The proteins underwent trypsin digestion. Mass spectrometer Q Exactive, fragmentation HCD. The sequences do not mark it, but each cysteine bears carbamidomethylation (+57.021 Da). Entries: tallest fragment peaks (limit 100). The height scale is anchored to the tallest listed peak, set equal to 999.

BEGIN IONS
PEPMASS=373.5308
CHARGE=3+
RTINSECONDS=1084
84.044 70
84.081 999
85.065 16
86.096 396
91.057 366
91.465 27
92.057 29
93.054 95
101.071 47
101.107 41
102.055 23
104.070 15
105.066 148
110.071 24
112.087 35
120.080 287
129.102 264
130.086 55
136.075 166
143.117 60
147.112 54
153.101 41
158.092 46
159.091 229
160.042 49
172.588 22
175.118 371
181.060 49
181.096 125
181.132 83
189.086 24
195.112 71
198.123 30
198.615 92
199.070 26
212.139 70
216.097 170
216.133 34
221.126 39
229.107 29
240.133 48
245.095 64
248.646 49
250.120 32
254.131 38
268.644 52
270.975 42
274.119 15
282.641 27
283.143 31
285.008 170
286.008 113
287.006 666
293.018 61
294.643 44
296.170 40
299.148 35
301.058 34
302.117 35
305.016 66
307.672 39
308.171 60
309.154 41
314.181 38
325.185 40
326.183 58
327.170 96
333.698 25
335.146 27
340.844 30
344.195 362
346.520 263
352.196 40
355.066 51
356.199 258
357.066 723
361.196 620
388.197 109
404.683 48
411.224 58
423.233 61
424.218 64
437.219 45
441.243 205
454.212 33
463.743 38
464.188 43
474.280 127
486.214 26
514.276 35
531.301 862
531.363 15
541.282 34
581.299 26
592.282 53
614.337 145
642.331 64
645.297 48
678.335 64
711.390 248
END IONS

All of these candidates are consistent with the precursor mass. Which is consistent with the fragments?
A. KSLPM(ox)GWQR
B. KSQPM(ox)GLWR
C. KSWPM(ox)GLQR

(B)

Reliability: 0.99
Peak labels:
Q-NH3 immonium 84.04
K-NH3 immonium 84.08
L/I immonium 86.10
Q immonium 101.07
a1 101.11
R-NH3 immonium 112.09
y1-NH3 158.09
W immonium 159.09
y2-NH3²⁺ 172.59
y1 175.12
b2-H2O 198.12
b2 216.13
b4²⁺ 221.13
b5²⁺ 294.64
internal-PM(ox)G 302.12
b3-H2O 326.18
b3 344.20
p-CH4SO³⁺ 352.20
y6-CH4SO²⁺ 356.20
y2 361.20
y6²⁺ 388.20
b4-H2O 423.23
b4-NH3 424.22
b4 441.24
y3 474.28
y4-NH3 514.28
y4 531.30
b6-CH4SO 581.30
y5-CH4SO 614.34
b6 645.30
y5 678.34
y6-CH4SO 711.39